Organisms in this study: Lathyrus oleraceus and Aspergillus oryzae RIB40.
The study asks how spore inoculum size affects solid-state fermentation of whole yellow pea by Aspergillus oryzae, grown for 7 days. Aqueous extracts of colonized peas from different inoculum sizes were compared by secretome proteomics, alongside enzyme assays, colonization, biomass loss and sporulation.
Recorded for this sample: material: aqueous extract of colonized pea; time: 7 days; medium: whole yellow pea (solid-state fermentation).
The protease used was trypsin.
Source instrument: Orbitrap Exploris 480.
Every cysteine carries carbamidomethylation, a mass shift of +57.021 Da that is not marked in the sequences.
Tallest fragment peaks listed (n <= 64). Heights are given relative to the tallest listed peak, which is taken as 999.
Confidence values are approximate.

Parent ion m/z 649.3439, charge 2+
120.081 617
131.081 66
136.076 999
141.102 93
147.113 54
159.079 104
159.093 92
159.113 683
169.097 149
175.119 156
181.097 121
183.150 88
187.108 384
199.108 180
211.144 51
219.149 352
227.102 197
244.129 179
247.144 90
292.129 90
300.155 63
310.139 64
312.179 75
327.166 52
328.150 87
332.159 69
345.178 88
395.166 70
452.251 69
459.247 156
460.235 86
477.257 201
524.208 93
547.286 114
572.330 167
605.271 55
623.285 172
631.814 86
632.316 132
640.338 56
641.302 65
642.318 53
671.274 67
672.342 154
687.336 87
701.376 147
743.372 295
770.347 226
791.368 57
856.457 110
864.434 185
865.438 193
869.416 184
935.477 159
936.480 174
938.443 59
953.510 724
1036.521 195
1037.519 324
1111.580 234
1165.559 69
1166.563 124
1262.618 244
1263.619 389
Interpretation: SVGTPLAGYFSAK (99%)
Mods: none; Molecular formula: C60H92N14O18; Theoretical neutral mass: 1296.6714 Da; Precursor mass error: +1.4 ppm; Matched intensity: 52%; Cleavages seen: 8 of 12; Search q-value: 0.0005; Protein match: DNA, SC009 (AO090009000063, Q2UV35); Location: 262-274; Measured neutral mass: 1296.673 Da
Assigned peaks: 136.08 [immonium Y], 953.51 [y9], 159.11 [a2], 120.08 [immonium F], 187.11 [b2], 743.37 [y7], 1111.58 [y11], 477.26 [y9^2], 199.11 [internal TP], 244.13 [b3], 936.48 [y9-NH3], 672.34 [y6], 169.10 [b2-H2O], 181.10 [internal TP-H2O], 547.29 [y11-H2O^2], 856.46 [y8], 292.13 [internal AGY], 345.18 [b4], 183.15 [internal PL-CO], 452.25 [y4], 640.34 [prec-H2O^2], 147.11 [y1], 327.17 [b4-H2O], 211.14 [internal PL]